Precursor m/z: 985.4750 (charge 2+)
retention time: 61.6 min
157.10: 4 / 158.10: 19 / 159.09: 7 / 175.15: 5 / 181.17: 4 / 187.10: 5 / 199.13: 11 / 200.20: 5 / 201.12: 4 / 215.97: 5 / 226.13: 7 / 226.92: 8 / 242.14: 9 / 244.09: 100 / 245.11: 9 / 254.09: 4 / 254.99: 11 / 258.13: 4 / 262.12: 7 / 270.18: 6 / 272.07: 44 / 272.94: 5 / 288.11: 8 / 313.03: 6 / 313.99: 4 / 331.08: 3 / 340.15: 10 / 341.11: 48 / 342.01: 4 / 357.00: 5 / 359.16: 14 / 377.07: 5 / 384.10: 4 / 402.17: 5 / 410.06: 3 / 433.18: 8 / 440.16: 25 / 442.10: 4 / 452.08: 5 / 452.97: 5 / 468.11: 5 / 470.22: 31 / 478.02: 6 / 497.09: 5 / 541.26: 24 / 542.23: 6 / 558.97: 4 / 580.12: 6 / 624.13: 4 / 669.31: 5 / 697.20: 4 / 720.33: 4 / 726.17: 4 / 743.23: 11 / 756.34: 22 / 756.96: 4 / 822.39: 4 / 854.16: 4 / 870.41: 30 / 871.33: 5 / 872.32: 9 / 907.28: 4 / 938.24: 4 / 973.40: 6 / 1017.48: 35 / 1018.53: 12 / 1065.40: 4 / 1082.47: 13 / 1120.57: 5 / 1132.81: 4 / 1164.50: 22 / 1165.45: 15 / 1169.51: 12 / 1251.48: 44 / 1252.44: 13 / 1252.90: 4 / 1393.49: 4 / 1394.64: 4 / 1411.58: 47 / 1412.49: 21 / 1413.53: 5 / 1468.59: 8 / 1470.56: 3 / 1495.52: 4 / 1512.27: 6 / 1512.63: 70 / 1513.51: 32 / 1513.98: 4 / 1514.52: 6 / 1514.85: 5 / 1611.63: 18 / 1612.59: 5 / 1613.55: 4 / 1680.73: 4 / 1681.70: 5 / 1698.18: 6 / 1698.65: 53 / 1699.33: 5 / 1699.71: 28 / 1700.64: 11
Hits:
#1 [Carbamidomethyl]-TISVTC[Carbamidomethyl]SFFNSQAPTPR | 80%
Observed mass: 1968.935 Da
Peak assignments: {"y1-H2O": 157.10, "y1-NH3": 158.10, "y1": 175.15, "a2": 244.09, "y2-NH3 or b2-NH3": 254.99, "y2 or b2": 272.07, "a3": 331.08, "b3-H2O": 341.11, "b3": 359.16, "b4-H2O": 440.16, "y4": 470.22, "y5 or b5-H2O": 541.26, "y6": 669.31, "y7": 756.34, "y13^2": 756.96, "y8": 870.41, "y8+i": 871.33, "y9": 1017.48, "y9+i": 1018.53, "b9-H2O": 1082.47, "y10": 1164.50, "y10+i": 1165.45, "y11": 1251.48, "y11+i": 1252.44, "y12-H2O": 1393.49, "y12": 1411.58, "y12+i": 1412.49, "y13-NH3": 1495.52, "y13": 1512.63, "y13+i": 1513.51, "y14": 1611.63, "y14+i": 1612.59, "y15": 1698.65}

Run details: Enzyme used for proteolysis: trypsin. The peptide ions were fragmented by HCD. Fragments were measured at unit resolution, so match them within 0.5 m/z.